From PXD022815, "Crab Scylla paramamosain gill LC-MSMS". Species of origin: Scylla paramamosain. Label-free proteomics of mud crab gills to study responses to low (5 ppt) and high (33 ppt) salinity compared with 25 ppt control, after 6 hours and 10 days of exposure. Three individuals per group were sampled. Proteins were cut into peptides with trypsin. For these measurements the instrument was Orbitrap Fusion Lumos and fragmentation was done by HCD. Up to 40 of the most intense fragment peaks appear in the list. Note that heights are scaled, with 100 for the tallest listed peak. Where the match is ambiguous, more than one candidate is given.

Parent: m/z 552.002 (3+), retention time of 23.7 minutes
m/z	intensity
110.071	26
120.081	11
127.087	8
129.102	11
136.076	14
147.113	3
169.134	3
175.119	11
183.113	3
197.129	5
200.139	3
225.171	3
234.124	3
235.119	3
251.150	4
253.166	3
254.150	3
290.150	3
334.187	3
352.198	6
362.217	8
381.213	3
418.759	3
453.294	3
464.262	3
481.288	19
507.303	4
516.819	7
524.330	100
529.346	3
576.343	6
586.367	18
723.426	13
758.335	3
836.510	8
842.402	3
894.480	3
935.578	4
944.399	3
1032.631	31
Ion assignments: 110.071 = imm(H), 127.087 = b2-H2O++, 175.119 = y1, 253.166 = b2-H2O, 254.150 = b2-NH3, 334.187 = HPV internal, 352.198 = TLH internal, 362.217 = y7++, 418.759 = y8++, 516.819 = y10++, 529.346 = y5, 586.367 = y6, 723.426 = y7, 836.510 = y8, 935.578 = y9, 1032.631 = y10
Possible peptides:
* VK(carb)TLHPVIHGGILAR	70%
* (carb)-VKTLHPVIHGGILAR	15%
The peaks do not settle the modification site.
Protein's organism: Scylla paramamosain; Precursor neutral mass: 1652.984 Da